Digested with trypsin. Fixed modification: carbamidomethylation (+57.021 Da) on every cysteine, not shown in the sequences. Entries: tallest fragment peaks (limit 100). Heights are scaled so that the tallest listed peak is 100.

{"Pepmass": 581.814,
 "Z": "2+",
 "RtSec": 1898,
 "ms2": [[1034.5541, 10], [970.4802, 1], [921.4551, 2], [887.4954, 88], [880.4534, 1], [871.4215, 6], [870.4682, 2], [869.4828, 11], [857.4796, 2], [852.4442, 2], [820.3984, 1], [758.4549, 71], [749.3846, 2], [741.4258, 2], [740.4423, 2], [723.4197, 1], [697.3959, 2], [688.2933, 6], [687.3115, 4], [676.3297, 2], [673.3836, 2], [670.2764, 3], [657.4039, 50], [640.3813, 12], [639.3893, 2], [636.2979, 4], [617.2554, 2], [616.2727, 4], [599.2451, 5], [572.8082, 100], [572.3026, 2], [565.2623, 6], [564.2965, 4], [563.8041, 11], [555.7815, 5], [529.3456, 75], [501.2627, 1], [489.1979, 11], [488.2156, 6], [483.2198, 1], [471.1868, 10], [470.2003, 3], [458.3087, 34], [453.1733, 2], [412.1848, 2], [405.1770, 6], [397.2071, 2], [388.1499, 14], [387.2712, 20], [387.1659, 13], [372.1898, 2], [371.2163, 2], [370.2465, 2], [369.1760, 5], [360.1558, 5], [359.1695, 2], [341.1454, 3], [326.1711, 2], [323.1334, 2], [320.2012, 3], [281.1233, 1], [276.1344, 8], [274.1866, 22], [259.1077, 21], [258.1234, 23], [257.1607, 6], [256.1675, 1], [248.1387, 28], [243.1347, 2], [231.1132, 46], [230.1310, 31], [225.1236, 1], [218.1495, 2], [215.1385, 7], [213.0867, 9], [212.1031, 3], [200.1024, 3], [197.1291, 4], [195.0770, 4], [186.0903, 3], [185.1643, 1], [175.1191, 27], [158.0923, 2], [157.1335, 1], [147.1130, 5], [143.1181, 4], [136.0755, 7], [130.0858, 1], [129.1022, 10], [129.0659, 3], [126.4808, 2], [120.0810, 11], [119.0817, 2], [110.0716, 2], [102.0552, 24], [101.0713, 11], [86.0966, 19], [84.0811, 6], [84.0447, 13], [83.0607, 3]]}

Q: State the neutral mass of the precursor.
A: Mass (neutral) 1161.613 Da, computed as (m/z − 1.00728) × 2.

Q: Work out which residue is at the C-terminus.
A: R, that is, arginine.

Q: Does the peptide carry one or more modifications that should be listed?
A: None to report.

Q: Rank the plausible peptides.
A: QFETQAAIVR
Match probability: 99%

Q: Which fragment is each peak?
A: E-H2O immonium at 84.04; L/I immonium at 86.10; a_1 at 101.07; E immonium at 102.06; F immonium at 120.08; y_1-NH3 at 158.09; y_1 at 175.12; internal QA at 200.10; a_2 at 248.14; internal AAI at 256.17; y_2-NH3 at 257.16; b_2-H2O at 258.12; b_2-NH3 at 259.11; y_2 at 274.19; b_2 at 276.13; y_3-NH3 at 370.25; y_7-NH3 2+ at 371.22; internal TQAA at 372.19; b_3-H2O at 387.17; y_3 at 387.27; b_3-NH3 at 388.15; b_3 at 405.18; y_4 at 458.31; b_4-H2O at 488.22; b_4-NH3 at 489.20; y_5 at 529.35; parent-H2O 2+ at 572.81; b_5-H2O at 616.27; b_5-NH3 at 617.26; y_6-NH3 at 640.38; y_6 at 657.40; b_6-H2O at 687.31; b_6-NH3 at 688.29; y_7-H2O at 740.44; y_7-NH3 at 741.43; y_7 at 758.45; y_8-H2O at 869.48; y_8-NH3 at 870.47; y_8 at 887.50; y_9 at 1034.55

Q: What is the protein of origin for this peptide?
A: Cullin family profile domain-containing protein (SMACR_06684, A0A8S8ZKM8), residues 1024 to 1033.

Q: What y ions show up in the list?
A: y1, y2, y3, y4, y5, y6, y7, y8 and y9.

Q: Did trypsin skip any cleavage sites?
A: No missed sites.

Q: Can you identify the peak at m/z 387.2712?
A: The ion at m/z 387.2712 is y_3, corresponding to the last 3 residues (IVR), charge 1+.